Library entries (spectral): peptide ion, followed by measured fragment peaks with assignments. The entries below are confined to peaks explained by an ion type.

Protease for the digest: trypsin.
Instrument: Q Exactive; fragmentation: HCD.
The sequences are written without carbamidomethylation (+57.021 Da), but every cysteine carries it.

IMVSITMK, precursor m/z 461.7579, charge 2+
72.081 26 imm. V
84.081 8 imm. K-17
86.097 100 imm. L/I
104.053 3 imm. M
129.102 10 y1-18
130.086 4 y1-17
147.112 8 y1
217.136 8 a2
362.180 3 y3-17
379.202 3 y3
492.291 3 y4
678.389 4 y6
Match probability: 95%

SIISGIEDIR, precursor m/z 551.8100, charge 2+
84.045 7 imm. E-18
86.097 100 imm. L/I
102.055 8 imm. E
173.128 77 a2
175.119 11 y1
201.123 48 b2
258.145 3 ISG internal
288.202 37 y2
314.208 3 b3
403.229 3 y3
532.274 3 y4
702.379 13 y6
789.409 33 y7
902.492 17 y8
Match probability: 99%

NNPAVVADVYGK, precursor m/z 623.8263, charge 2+
87.056 36 a1
129.102 100 y1-18
130.086 24 y1-17
136.076 60 imm. Y
147.113 37 y1
201.099 16 a2
204.134 37 y2
212.066 62 b2-17
229.093 62 b2
268.165 40 PAV internal
286.139 20 VAD internal
309.119 31 b3-17
326.145 15 b3
367.196 36 y3
380.156 26 b4-17
385.210 15 VVAD internal
466.267 20 y4
509.782 22 y10(2+)
553.298 27 PAVVAD internal
581.292 15 y5
652.329 37 y6
751.398 55 y7
850.464 40 y8
921.504 22 y9
1018.556 40 y10
Match probability: 99%